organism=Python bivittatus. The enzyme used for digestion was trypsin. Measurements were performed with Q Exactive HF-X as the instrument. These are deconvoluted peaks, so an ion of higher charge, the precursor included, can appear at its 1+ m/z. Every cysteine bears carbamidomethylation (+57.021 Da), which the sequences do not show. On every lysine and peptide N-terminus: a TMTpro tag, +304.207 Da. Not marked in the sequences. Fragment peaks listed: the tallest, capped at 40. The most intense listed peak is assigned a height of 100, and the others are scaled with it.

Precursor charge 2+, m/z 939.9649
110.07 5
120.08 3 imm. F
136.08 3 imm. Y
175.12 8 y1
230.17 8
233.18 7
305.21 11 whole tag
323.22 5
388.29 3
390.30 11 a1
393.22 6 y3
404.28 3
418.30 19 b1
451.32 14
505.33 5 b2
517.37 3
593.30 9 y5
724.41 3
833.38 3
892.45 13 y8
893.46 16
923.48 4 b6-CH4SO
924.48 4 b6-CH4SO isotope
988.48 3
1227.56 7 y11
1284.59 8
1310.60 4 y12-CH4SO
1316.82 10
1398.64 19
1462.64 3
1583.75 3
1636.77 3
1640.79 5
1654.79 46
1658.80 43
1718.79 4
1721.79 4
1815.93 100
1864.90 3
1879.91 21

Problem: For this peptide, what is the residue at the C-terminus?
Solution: Arginine, R.

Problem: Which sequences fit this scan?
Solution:
#1 ISM[+15.9949]GYDLGEAEFAR 0.99

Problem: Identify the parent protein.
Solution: Alpha-actinin-2 (LOC103049266, A0A9F2WJN7), residues 711 to 724.

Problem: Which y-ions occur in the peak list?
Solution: y1, y3, y5, y8 and y11.